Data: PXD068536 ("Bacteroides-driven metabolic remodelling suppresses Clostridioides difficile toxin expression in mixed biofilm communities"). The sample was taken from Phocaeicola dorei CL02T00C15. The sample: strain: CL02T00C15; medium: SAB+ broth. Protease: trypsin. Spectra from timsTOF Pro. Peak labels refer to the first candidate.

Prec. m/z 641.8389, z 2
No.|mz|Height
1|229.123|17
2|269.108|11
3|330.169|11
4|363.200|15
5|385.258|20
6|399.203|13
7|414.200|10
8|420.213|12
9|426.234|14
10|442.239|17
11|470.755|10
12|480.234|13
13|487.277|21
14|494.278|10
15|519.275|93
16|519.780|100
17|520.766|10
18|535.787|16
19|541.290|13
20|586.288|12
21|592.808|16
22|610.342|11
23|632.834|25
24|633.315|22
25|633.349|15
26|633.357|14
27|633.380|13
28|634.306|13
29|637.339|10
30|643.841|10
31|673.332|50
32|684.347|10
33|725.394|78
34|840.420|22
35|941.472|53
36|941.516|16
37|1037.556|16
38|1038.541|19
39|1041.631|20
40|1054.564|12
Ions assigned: 229.123 (b2) | 330.169 (internal LTD) | 363.200 (y6(2+)) | 385.258 (y3) | 519.275 (y9-NH3(2+)) | 519.780 (y9-NH3(2+) M+1) | 610.342 (y5-H2O) | 632.834 (p-H2O(2+)) | 633.315 (p-NH3(2+)) | 725.394 (y6) | 840.420 (y7) | 941.472 (y8) | 1054.564 (y9)
Possible peptides:
- DILTDPNEPIR (99%)
Modified residues: none; Elemental formula: C55H91N15O20; Precursor error: +5.3 ppm; Cleavages seen: 5 of 10; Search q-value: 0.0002; Stretches of unproven order: D1-I2, P6-E8, P9-R11